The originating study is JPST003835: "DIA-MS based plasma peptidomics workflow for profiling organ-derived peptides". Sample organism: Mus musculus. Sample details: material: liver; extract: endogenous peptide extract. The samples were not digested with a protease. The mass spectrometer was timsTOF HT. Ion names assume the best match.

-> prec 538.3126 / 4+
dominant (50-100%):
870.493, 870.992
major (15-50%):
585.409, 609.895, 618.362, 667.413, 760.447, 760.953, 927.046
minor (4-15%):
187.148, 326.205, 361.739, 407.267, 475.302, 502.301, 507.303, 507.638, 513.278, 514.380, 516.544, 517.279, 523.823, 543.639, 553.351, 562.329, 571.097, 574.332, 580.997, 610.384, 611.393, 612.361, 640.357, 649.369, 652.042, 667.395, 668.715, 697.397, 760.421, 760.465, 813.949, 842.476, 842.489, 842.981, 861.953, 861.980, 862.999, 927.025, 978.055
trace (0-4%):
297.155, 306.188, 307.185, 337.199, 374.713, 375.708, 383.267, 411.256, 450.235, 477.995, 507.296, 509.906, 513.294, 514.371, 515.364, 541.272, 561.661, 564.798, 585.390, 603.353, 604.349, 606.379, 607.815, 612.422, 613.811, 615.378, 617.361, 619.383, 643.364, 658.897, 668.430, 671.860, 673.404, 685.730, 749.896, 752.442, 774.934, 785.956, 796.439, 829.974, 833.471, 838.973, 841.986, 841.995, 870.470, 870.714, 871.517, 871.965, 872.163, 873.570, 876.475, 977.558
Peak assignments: y6^2+ = 361.739, a4 = 383.267, b4 = 411.256, y9^2+ = 475.302, y13^3+ = 507.303, y4 = 514.371, y10^2+ = 553.351, y14^3+ = 561.661, y5 = 585.409, y11^2+ = 609.895, y16^3+ = 618.362, y17^3+ = 652.042, y12-17^2+ = 658.897, y12^2+ = 667.413, y13^2+ = 760.447, y13^2+ M+1 = 760.953, y14-17^2+ = 833.471, y14^2+ = 841.986, y14^2+ M+1 = 842.489, y15-17^2+ = 861.980, y15^2+ = 870.493, y15^2+ M+1 = 870.992, y16^2+ = 927.025, y17^2+ = 977.558, y17^2+ M+1 = 978.055
Rank 1: PVTLGYWDIRGLGHAIRLL (high)
Molecular formula: C101H160N28O24 | Calculated monoisotopic mass: 2149.2160 Da | Precursor error: +2.4 ppm | Matched intensity: 52% | Cleavages seen: 12 of 18 | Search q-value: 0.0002 | From protein: Glutathione S-transferase Mu 6 (Gstm6, O35660) | Protein positions: 2-20 | Organism: Mus musculus | Observed mass: 2149.221 Da